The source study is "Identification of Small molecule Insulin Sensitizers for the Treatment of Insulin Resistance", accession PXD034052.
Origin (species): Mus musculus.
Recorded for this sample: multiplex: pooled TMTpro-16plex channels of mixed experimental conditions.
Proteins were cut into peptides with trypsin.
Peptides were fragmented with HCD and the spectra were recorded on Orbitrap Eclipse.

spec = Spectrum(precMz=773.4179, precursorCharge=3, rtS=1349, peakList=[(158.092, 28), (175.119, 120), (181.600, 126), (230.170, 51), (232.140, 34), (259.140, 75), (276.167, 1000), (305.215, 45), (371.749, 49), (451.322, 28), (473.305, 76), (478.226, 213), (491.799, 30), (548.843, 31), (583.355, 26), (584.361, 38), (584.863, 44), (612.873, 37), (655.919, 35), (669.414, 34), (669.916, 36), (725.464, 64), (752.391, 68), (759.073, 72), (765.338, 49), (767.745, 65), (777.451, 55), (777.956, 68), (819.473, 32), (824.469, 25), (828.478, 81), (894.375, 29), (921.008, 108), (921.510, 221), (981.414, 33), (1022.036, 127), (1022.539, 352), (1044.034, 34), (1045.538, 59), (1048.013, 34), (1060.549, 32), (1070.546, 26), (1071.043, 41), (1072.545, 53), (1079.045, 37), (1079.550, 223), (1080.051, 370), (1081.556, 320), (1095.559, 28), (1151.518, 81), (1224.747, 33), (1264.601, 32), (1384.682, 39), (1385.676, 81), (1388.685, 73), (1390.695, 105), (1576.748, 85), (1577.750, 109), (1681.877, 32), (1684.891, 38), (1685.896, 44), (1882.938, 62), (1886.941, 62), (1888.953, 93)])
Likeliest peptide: [+304.2071]-PAIRPGGTLGLSETADSDTR 99%
Elemental formula: C91[13C]7H165N27[15N]2O35
Monoisotopic mass: 2317.2198 Da
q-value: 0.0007
From protein: 182 kDa tankyrase-1-binding protein (Tnks1bp1, P58871)
Residues: 1577-1596
Order taken from the database: P1-A2, I3-R4, P5-T8, T14-D16, S17-D18
Annotation: 276.17 is y2; 921.51 is b16++ M+1; 478.23 is y4; 1022.04 is b18++; 175.12 is y1; 1577.75 is y16 M+1; 921.01 is b16++; 1576.75 is y16; 1151.52 is y11; 473.31 is b2; 259.14 is y2-NH3; 777.96 is b13++ M+1; 767.75 is precursor-NH3+++; 725.46 is b4-NH3; 777.45 is b13++; 765.34 is y7; 371.75 is b4++; 305.22 is cleaved tag; 584.86 is b9++ M+1; 584.36 is b9++; 612.87 is b10++; 669.92 is b11++ M+1; 669.41 is b11++; 1224.75 is b10; 981.41 is y9; 1264.60 is y12; 894.38 is y8; 158.09 is y1-NH3